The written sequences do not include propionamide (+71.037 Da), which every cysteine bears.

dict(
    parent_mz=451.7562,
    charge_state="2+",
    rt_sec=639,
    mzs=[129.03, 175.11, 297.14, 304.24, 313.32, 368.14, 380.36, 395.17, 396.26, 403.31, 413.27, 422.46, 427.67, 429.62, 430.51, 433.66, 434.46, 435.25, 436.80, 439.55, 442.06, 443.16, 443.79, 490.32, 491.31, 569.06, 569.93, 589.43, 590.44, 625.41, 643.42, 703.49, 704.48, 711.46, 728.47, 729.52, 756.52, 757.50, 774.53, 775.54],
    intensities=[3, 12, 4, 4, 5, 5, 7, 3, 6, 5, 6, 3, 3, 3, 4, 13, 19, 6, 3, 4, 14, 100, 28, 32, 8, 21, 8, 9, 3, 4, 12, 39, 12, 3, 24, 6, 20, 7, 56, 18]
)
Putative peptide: KANVSLDR
Assignment confidence: almost certain, 99%
Molecular formula: C37H67N13O13 | Bond coverage: 6 of 7 | Observed mass: 901.498 Da | Stretches of unproven order: L6-D7
Fragment ions: 443.16 [parent-H2O 2+], 774.53 [y7], 703.49 [y6], 490.32 [y4], 728.47 [b7], 756.52 [y7-H2O], 775.54 [y7 isotope], 175.11 [y1], 704.48 [y6 isotope], 589.43 [y5], 491.31 [y4 isotope], 413.27 [b4], 729.52 [b7 isotope], 396.26 [b4-NH3], 403.31 [y3], 297.14 [b3-NH3], 590.44 [y5 isotope], 711.46 [b7-NH3]

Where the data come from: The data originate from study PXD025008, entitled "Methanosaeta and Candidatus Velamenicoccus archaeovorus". Sample conditions: run type: fraction series; organism: Methanosaeta and Candidatus Velamenicoccus archaeovorus (enrichment culture); material: cells; medium: methanogenic medium with limonene as carbon source; extract: 10 000 S pellet (10kS cells); fraction: gel slice 10. Protein digestion was performed with trypsin. Acquisition details: instrument LTQ Orbitrap Velos, fragmentation CID. The fragment scans are low resolution (about ±0.5 m/z).